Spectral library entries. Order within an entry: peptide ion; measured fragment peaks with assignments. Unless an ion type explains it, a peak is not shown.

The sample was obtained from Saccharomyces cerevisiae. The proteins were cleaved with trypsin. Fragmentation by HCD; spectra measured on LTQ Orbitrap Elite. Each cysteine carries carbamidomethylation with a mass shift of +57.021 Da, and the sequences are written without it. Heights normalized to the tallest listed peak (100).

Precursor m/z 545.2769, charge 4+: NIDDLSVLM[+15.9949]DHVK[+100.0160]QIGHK
pic 129.103 / 5 <y1-H2O>
pic 183.113 / 9 <LS-H2O internal>
pic 200.139 / 90 <a2>
pic 201.124 / 15 <LS internal>
pic 228.134 / 21 <b2>
pic 231.061 / 14 <DD internal>
pic 341.197 / 5 <y3>
pic 343.162 / 8 <b3>
pic 344.144 / 13 <IDD internal>
pic 458.189 / 18 <b4>
pic 474.578 / 12 <y11(3+)>
pic 536.611 / 6 <y13(3+)>
pic 581.305 / 8 <y9(2+)>
pic 640.295 / 9 <b6-H2O>
pic 654.824 / 29 <y10(2+)>
pic 679.363 / 14 <y11-CH4SO(2+)>
pic 679.868 / 14 <y11-CH4SO(2+) M+1>
pic 711.365 / 99 <y11(2+)>
pic 728.903 / 9 <y12-CH4SO(2+)>
pic 760.897 / 47 <y12(2+)>
pic 772.417 / 9 <y13-CH4SO(2+)>
pic 804.414 / 100 <y13(2+)>
pic 810.440 / 6 <y6>
pic 860.960 / 11 <y14(2+)>
pic 861.463 / 13 <y14(2+) M+1>
pic 975.987 / 5 <y16(2+)>
Reliability: high, 95%
Runners-up: NIDDLSVLM[+15.9949]DHVKQIGHK[+100.0160] - very low, 5%